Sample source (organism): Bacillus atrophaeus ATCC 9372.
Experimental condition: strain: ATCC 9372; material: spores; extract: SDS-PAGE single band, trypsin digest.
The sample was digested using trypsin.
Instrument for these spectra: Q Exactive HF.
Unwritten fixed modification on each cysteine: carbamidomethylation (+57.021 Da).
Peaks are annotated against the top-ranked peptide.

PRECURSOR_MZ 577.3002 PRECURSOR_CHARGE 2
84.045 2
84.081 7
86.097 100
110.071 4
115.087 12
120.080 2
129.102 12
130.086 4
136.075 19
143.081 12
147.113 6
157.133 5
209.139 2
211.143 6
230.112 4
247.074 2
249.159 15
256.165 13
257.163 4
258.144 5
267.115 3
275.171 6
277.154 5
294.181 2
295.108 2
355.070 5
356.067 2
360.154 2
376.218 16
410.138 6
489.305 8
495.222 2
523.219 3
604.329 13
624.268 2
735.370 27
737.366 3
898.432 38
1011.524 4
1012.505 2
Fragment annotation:
| m/z | ion |
|---|---|
| 147.113 | y1+ +K |
| 275.171 | y2+ +Q |
| 376.218 | y3+ +T |
| 489.305 | y4+ +I |
| 604.329 | y5+ +D |
| 735.370 | y6+ +M |
| 898.432 | y7+ +Y |
| 1011.524 | y8+ +I |
| 143.081 | b2+ +AA |
| 256.165 | b3+ +I |
| 129.102 | y1-H2O+ |
| 130.086 | y1-NH3+ |
| 257.163 | y2-H2O+ |
| 258.144 | y2-NH3+ |
| 115.087 | a2+ |
| 230.112 | int(TQ) |
| 247.074 | int(MD) |
| 249.159 | int(IY-CO) |
| 267.115 | int(YM-CO) |
| 277.154 | int(IY) |
| 295.108 | int(YM) |
| 410.138 | int(YMD) |
| 523.219 | int(IYMD) |
| 84.045 | Q-NH3 immonium |
| 84.081 | K-NH3 immonium |
| 86.097 | L/I immonium |
| 136.075 | Y immonium |
Peptide candidates:
  AAIYMDITQK 99%
Formula: C51H84N12O16S; Calculated mass: 1152.5849 Da; Intensity explained: 91%; Cleavages seen: 8 of 9; Source protein: Spore membrane component (BATR1942_09340, A0ABM5LYI6); Protein positions: 264-273; Taxon: Bacillus atrophaeus; Precursor neutral mass: 1152.586 Da